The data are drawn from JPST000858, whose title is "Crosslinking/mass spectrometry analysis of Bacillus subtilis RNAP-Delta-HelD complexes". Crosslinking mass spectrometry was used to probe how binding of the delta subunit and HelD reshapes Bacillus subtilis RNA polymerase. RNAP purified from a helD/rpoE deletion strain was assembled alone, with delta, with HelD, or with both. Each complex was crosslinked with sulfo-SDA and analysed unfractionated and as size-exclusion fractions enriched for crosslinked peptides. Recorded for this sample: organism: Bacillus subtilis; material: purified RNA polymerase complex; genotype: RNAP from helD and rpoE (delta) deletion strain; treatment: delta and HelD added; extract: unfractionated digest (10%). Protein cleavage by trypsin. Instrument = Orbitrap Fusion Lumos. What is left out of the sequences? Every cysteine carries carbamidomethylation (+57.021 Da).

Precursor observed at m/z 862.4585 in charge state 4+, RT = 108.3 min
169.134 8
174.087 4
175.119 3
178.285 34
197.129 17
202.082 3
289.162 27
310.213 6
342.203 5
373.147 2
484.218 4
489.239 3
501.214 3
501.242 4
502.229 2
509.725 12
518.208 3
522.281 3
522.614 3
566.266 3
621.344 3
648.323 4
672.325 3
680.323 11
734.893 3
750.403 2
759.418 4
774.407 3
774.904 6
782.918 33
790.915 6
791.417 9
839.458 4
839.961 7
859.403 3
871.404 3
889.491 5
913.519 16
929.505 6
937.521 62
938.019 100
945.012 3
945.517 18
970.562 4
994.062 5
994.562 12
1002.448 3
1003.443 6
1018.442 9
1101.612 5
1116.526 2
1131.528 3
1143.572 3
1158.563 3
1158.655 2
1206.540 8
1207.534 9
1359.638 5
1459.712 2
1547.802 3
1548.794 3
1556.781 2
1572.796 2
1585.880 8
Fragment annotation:
- a2, 174.087
- y1, 175.119
- b2, 202.082
- y3, 289.162
- b4, 373.147
- b5-NH3, 484.218
- b9-NH3^2+, 501.214
- b5, 501.242
- b9^2+, 509.725
- b10^2+, 566.266
- b12^2+, 680.323
- b8, 871.404
- y17-H2O^2+, 929.505
- b9, 1018.442
- b10, 1131.528
- b12, 1359.638
Top hit: NSGNKPSWM[Oxidation]ILDVLPIIPPEIRPM[Oxidation]AQLDGGR
Posterior probability: 0.90
Mods: oxidation on M9 and oxidation on M24
Chemical formula: C152H248N42O45S2
Explained intensity: 18%
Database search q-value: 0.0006
Measured neutral mass: 3445.805 Da
Order taken from the database: N1-S2, G3-N4, P6-W8, L11-D12, V13-D28